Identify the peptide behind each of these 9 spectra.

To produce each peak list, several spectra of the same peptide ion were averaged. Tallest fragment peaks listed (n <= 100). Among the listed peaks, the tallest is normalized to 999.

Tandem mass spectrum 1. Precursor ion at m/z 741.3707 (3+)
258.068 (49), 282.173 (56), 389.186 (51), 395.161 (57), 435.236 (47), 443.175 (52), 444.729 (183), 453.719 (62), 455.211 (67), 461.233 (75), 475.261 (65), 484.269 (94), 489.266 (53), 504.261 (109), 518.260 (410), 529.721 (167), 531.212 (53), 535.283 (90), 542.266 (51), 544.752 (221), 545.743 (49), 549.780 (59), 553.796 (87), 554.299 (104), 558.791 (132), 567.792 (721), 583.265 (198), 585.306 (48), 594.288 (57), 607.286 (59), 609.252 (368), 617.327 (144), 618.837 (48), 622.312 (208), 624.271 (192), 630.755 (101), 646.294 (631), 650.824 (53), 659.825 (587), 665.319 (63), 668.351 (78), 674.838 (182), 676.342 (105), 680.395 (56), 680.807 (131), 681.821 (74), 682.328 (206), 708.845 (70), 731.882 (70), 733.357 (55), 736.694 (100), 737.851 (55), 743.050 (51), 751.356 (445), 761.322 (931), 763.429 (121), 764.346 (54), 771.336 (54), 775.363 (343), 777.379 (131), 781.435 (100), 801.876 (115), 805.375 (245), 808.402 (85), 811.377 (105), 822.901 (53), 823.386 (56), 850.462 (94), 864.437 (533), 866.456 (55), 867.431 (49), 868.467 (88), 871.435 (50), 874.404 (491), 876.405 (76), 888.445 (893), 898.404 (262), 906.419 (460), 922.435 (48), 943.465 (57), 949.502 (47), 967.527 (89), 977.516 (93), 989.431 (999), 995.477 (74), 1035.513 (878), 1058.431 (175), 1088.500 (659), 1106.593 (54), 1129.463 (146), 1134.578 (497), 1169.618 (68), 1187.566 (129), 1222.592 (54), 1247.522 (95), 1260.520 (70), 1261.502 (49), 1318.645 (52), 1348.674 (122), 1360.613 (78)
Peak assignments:
y6 646.294
y7 761.322
y8 874.404
y9 989.431
y10 1088.500
y10++ 544.752
y11 1187.566
y11++ 594.288
b7 775.363
b8 888.445
b8++ 444.729
b9 1035.513
b9++ 518.260
b10 1134.578
b10++ 567.792
b11++ 617.327
b12 1348.674
b12++ 674.838
y15-NH3++ 801.876
b5-H2O 585.306
b10-H2O++ 558.791
a10 1106.593
IDPE internal 455.211
FVVD internal 461.233
Proposed peptides:
#1 SVRPYGDIFVVDIDPEDASK (confidence 0.90)

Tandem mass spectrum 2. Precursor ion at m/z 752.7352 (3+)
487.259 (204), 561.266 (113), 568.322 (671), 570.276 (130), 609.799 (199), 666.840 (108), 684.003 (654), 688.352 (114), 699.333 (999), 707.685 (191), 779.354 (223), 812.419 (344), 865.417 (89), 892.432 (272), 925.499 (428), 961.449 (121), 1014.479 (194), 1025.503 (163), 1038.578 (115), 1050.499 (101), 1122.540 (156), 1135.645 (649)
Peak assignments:
y4 487.259
y6 699.333
y7 812.419
y8 925.499
y9 1038.578
y10 1135.645
y10++ 568.322
b8 779.354
b9 892.432
b11 1050.499
b10-H2O 961.449
Proposed peptides:
#1 SVASTEGFISAAPILLPDGPWK (confidence 0.90)

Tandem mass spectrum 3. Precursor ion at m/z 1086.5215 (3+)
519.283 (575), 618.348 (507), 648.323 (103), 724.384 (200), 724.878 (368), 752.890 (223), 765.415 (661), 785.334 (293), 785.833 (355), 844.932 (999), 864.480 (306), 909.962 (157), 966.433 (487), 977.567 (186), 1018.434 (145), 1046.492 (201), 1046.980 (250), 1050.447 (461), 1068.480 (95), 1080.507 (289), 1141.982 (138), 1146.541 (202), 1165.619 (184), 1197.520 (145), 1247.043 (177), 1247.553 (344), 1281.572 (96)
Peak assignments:
y5 519.283
y6 618.348
y7 765.415
y8 864.480
y9 977.567
y11 1165.619
y14++ 724.384
y15++ 752.890
y17++ 844.932
y20++ 1046.492
y22++ 1146.541
b8 966.433
b11 1281.572
b13++ 785.334
b18++ 1018.434
b22++ 1197.520
b23++ 1247.043
b9-NH3 1050.447
parent-H2O+++ 1080.507
b13++ isotope 785.833
y20++ isotope 1046.980
b23++ isotope 1247.553
Proposed peptides:
#1 QAC(+57.02)EHQIVTVDC(+57.02)QPSGPQGGMLVFVSGSIR (confidence 0.90)

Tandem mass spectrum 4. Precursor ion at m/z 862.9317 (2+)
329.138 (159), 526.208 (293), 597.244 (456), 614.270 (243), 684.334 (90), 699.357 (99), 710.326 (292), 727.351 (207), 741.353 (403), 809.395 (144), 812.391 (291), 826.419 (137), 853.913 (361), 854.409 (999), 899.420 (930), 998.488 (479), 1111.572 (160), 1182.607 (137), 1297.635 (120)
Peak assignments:
y6 684.334
y7 741.353
y8 812.391
y9 899.420
y10 998.488
y11 1111.572
y12 1182.607
y13 1297.635
b3 329.138
b6 614.270
b7 727.351
b8 826.419
b5-NH3 526.208
b6-NH3 597.244
b7-NH3 710.326
b8-NH3 809.395
a7 699.357
parent-H2O++ 853.913
parent-NH3++ 854.409
Proposed peptides:
#1 QAEVDALVSAGGSIHDR (confidence 0.99)

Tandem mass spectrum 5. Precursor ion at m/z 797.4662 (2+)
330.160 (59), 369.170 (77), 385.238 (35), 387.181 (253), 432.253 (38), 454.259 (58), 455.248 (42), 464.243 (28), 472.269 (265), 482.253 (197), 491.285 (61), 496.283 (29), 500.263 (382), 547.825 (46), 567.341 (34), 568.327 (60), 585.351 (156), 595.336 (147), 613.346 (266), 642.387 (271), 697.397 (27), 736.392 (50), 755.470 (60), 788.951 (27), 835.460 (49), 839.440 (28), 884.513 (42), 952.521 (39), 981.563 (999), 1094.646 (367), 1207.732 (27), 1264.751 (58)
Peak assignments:
y3 432.253
y5 642.387
y6 755.470
y7 884.513
y8 981.563
y8++ 491.285
y9 1094.646
y9++ 547.825
y10 1207.732
y11 1264.751
y12++ 697.397
b3 330.160
b4 387.181
b5 500.263
b6 613.346
b8 839.440
b9 952.521
b4-H2O 369.170
b5-H2O 482.253
b6-H2O 595.336
a5 472.269
a6 585.351
PLWV internal 496.283
PEIPLW internal 736.392
Proposed peptides:
#1 SLEGILPEIPLWVK (confidence 0.99)

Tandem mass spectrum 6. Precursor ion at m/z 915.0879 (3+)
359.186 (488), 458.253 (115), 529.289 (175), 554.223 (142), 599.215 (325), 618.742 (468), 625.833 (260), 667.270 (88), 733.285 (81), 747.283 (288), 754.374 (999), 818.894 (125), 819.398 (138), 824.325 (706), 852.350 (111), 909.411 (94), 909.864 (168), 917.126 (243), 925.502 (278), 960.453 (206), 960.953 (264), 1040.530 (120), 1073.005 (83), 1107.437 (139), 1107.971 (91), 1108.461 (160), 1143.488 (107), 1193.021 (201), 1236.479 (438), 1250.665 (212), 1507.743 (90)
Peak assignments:
y3 359.186
y4 458.253
y5 529.289
y8 925.502
y9 1040.530
y11 1250.665
y11++ 625.833
y13 1507.743
y13++ 754.374
y14++ 818.894
y17++ 960.453
y19++ 1073.005
b5 599.215
b7 824.325
b10 1107.437
b10++ 554.223
b11 1236.479
b11++ 618.742
b12++ 667.270
b13++ 747.283
b15++ 852.350
b16++ 909.864
b19++ 1107.971
b20++ 1143.488
b21++ 1193.021
y14++ isotope 819.398
y17++ isotope 960.953
b19++ isotope 1108.461
Proposed peptides:
#1 SC(+57.02)DHVPQPGEEPC(+57.02)PLDPWIAVPDK (confidence 0.90)

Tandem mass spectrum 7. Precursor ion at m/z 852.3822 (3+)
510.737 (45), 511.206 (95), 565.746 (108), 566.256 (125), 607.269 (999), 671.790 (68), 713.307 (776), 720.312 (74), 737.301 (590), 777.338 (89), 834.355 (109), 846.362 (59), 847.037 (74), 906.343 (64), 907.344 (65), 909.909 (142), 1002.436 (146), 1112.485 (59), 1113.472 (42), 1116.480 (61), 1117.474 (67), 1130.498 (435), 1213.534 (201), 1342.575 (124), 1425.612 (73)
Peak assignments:
y7 906.343
y9 1116.480
y10 1213.534
y10++ 607.269
y12 1425.612
y12++ 713.307
y13++ 777.338
y16++ 909.909
b5 511.206
b7 737.301
b8 834.355
b10 1002.436
b11 1130.498
b13 1342.575
b11-H2O 1112.485
b11-NH3 1113.472
parent-H2O+++ 846.362
y7 isotope 907.344
y9 isotope 1117.474
Proposed peptides:
#1 SPPDNPEPPAQPDPPIDEDEWGR (confidence 0.90)

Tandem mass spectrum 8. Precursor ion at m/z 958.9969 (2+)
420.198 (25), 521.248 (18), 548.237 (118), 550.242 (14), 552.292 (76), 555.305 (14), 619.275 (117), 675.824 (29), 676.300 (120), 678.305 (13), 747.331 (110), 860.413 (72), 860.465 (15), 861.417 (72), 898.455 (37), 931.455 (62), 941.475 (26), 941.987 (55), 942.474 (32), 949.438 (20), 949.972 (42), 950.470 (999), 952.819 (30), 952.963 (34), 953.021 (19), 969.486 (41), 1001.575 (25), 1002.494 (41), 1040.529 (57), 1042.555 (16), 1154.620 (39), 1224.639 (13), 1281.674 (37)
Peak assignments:
y4 552.292
y8 898.455
y9 969.486
y10 1040.529
y12 1224.639
y13 1281.674
b5-NH3 548.237
b6-NH3 619.275
b7-NH3 676.300
b8-NH3 747.331
b9-NH3 860.413
b10-NH3 931.455
b11-NH3 1002.494
parent-H2O++ 949.972
parent-NH3++ 950.470
b9-NH3 isotope 861.417
Proposed peptides:
#1 QHLGEAGAIAAGAFALYEK (confidence 0.90)

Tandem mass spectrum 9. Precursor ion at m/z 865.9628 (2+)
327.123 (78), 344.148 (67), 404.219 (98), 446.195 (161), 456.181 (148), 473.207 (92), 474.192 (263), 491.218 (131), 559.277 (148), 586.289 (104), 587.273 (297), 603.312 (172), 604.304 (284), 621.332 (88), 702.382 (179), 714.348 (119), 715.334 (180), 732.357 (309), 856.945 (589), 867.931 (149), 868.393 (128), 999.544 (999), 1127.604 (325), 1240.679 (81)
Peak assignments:
y4 404.219
y6 603.312
y7 702.382
y10 999.544
y11 1127.604
y12 1240.679
b3 344.148
b4 491.218
b5 604.304
b6 732.357
b3-NH3 327.123
b4-H2O 473.207
b4-NH3 474.192
b5-H2O 586.289
b5-NH3 587.273
b6-H2O 714.348
b6-NH3 715.334
parent-H2O++ 856.945
Proposed peptides:
#1 QQSFIQPSLVAQAASR (confidence 0.90)

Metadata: organism=Zea mays. Fragmentation mode: CID.